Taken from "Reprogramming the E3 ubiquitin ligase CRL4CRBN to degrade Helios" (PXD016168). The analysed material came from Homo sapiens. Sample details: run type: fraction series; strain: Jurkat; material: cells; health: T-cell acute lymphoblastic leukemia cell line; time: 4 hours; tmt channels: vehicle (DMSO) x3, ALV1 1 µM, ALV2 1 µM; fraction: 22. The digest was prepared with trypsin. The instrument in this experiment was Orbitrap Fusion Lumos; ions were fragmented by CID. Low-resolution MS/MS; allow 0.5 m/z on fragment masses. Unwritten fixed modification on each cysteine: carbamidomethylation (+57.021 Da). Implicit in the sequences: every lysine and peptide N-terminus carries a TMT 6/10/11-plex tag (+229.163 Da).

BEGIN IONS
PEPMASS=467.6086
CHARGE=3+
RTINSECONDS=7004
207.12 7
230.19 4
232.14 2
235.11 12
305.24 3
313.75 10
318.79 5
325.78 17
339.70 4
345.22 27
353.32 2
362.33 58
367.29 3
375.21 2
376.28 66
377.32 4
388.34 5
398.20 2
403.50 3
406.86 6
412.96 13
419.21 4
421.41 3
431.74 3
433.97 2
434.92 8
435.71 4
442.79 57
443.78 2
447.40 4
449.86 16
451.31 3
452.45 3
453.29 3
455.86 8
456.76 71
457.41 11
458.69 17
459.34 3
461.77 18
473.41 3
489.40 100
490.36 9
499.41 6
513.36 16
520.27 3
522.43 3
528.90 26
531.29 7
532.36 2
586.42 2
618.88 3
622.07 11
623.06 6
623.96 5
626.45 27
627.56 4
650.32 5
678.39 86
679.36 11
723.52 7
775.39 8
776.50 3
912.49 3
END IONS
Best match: DWFPHIK
Match confidence: firm
Chemical formula: C63[13C]8H103N13[15N]2O14
Share of listed intensity explained: 67%
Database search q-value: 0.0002
Protein match: Disco-interacting protein 2 homolog C (DIP2C, Q9Y2E4)
Position in protein: 482-488
Measured neutral mass: 1399.804 Da
Order taken from the database: none
Peak labels:
- y1, 376.28
- y2, 489.40
- y3, 626.45
- y3++, 313.75
- y4, 723.52
- y4++, 362.33
- y6++, 528.90
- b1, 345.22
- b2, 531.29
- b3, 678.39
- b4, 775.39
- b5, 912.49
- b5++, 456.76
- a3, 650.32
- b6++ or b2-H2O, 513.36
- parent-H2O+++, 461.77
- y1 M+1, 377.32
- y2 M+1, 490.36
- b2 M+1, 532.36
- y3 M+1, 627.56
- b3 M+1, 679.36
- b4 M+1, 776.50